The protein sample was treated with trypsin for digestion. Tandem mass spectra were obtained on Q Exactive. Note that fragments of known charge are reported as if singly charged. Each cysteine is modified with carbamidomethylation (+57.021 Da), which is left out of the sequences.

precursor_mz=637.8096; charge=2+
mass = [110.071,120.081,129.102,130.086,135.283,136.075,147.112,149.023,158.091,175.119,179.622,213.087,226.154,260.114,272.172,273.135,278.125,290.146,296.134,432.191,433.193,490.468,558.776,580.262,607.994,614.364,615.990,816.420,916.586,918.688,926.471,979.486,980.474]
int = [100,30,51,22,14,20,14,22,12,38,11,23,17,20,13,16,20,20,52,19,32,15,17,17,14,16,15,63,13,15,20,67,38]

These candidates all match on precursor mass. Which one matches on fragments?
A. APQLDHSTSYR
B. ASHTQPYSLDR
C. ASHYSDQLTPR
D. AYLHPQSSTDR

C: ASHYSDQLTPR.

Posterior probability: 0.99
Annotated peaks: 175.119 = y1, 272.172 = y2, 614.364 = y5, 816.420 = y7, 979.486 = y8, 558.776 = y9²⁺, 296.134 = b3, 158.091 = y1-NH3, 278.125 = b3-H2O, 110.071 = imm. H, 136.075 = imm. Y